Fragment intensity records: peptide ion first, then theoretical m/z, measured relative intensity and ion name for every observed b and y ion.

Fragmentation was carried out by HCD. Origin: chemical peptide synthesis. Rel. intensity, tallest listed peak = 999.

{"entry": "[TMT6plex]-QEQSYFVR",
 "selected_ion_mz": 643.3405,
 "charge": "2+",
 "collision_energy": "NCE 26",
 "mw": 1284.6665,
 "peaks": [[175.119, 999, "y1"], [274.187, 90, "y2"], [358.229, 260, "b1"], [421.256, 50, "y3"], [487.271, 310, "b2"], [615.330, 130, "b3"], [671.351, 60, "y5"], [702.362, 190, "b4"], [799.410, 240, "y6"], [865.425, 430, "b5"], [928.452, 220, "y7"], [1012.494, 609, "b6"], [1111.562, 569, "b7"]]}

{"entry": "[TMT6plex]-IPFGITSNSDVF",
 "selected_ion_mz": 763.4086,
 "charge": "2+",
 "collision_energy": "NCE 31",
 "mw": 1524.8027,
 "peaks": [[166.086, 60, "y1"], [265.155, 80, "y2"], [343.254, 559, "b1"], [440.307, 20, "b2"], [587.375, 140, "b3"], [644.397, 370, "b4"], [757.481, 999, "b5"], [858.529, 509, "b6"], [945.561, 160, "b7"], [1059.604, 100, "b8"], [1146.636, 30, "b9"], [1183.563, 30, "y11"], [1261.663, 490, "b10"], [1360.731, 20, "b11"]]}

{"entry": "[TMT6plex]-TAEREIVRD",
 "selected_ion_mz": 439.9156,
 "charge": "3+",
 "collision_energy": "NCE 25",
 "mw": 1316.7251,
 "peaks": [[134.045, 69, "y1"], [290.146, 126, "y2"], [344.203, 494, "b4^2+"], [389.214, 402, "y3"], [394.225, 999, "y6^2+"], [402.255, 276, "b2"], [408.724, 241, "b5^2+"], [465.266, 322, "b6^2+"], [502.298, 344, "y4"], [514.801, 436, "b7^2+"], [531.298, 505, "b3"], [631.341, 310, "y5"]]}

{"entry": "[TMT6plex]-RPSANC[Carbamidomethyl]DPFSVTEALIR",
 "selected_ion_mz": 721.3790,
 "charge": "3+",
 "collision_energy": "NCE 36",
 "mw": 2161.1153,
 "peaks": [[175.119, 100, "y1"], [378.222, 10, "b5^2+"], [386.271, 10, "b1"], [401.287, 10, "y3"], [458.237, 40, "b6^2+"], [472.324, 80, "y4"], [515.750, 999, "b7^2+"], [564.277, 70, "b8^2+"], [601.367, 30, "y5"], [637.811, 70, "b9^2+"], [681.327, 80, "b10^2+"], [702.414, 140, "y6"], [730.861, 30, "b11^2+"], [801.483, 70, "y7"], [845.906, 40, "b13^2+"], [881.425, 50, "b14^2+"], [888.515, 170, "y8"], [937.967, 10, "b15^2+"], [1030.494, 100, "b7"], [1035.583, 80, "y9"], [1132.636, 400, "y10"]]}

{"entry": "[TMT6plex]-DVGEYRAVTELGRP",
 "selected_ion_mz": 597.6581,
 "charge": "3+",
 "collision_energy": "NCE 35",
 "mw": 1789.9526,
 "peaks": [[116.071, 130, "y1"], [329.193, 30, "y3"], [345.197, 130, "b1"], [442.277, 160, "y4"], [444.266, 50, "b2"], [475.251, 140, "b6^2+"], [499.791, 10, "y9^2+"], [501.287, 80, "b3"], [510.769, 20, "b7^2+"], [560.303, 40, "b8^2+"], [571.320, 50, "y5"], [581.322, 999, "y10^2+"], [610.827, 40, "b9^2+"], [630.330, 519, "b4"], [672.367, 130, "y6"], [674.354, 40, "y12^2+"], [675.349, 260, "b10^2+"], [723.889, 180, "y13^2+"], [731.891, 70, "b11^2+"], [760.401, 100, "b12^2+"], [771.436, 50, "y7"], [793.393, 30, "b5"], [842.473, 90, "y8"]]}

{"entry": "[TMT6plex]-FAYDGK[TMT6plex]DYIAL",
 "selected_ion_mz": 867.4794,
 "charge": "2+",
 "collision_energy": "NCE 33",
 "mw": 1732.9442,
 "peaks": [[203.139, 10, "y2"], [377.239, 260, "b1"], [448.276, 190, "b2"], [570.826, 60, "b6^2+"], [611.339, 80, "b3"], [628.340, 999, "b7^2+"], [709.871, 509, "b8^2+"], [726.366, 430, "b4"], [766.414, 629, "b9^2+"], [783.387, 20, "b5"], [801.932, 430, "b10^2+"], [1008.593, 220, "y7"], [1123.620, 40, "y8"], [1255.672, 10, "b7"], [1286.683, 40, "y9"], [1357.720, 60, "y10"]]}